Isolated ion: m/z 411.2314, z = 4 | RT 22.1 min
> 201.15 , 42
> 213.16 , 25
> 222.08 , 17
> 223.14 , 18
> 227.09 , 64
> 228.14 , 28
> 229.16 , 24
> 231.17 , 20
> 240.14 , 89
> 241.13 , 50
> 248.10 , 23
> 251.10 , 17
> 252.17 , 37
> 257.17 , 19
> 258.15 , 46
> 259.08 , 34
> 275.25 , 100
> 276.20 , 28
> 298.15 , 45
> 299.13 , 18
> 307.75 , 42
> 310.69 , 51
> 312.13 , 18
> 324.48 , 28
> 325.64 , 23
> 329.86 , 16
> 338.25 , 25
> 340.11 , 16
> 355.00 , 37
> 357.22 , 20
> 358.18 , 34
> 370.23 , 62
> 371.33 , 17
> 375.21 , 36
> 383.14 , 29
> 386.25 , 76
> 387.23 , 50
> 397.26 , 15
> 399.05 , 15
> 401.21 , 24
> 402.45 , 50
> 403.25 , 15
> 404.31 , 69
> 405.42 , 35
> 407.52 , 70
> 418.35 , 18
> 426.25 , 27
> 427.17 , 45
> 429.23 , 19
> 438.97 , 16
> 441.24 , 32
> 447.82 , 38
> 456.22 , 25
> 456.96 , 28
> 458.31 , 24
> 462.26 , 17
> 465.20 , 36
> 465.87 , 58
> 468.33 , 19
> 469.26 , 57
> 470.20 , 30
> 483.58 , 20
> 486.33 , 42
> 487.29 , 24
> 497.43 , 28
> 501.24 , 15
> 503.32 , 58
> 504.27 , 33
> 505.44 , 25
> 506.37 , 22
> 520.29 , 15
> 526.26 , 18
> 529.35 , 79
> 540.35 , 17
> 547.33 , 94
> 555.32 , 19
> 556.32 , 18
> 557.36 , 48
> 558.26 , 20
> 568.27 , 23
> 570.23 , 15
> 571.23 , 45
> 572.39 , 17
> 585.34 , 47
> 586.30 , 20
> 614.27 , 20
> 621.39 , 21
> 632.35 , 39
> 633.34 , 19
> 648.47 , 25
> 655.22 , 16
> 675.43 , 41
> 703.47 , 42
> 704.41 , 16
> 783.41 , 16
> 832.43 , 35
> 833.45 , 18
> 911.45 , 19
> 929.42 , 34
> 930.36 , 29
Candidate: KEEVVKPEAEVEKK [99%]
Modifications: none; Monoisotopic mass: 1640.8985 Da; Error: -1.2 ppm; Share of listed intensity explained: 22%; Bonds covered: 10 of 13; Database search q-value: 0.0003; Precursor neutral mass: 1640.896 Da
Peak labels:
258.15 b2
275.25 y2
357.22 b6 2+
404.31 y3
458.31 a4
465.20 y8 2+
486.33 b4
503.32 y4
529.35 y9 2+
585.34 b5
586.30 b5 M+1
632.35 y5
633.34 y5 M+1
703.47 y6
704.41 y6 M+1
832.43 y7
833.45 y7 M+1

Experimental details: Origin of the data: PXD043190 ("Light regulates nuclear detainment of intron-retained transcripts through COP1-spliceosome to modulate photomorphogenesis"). The sample derives from Arabidopsis thaliana. Sample conditions: genotype: DCS5 overexpression (YFP tag); treatment: immunoprecipitation bait DCS5 (YFP tag). Peptides were produced with trypsin as the protease. Instrument used: Orbitrap Fusion. Fragmentation used: HCD. Fragment m/z values are accurate only to about 0.5.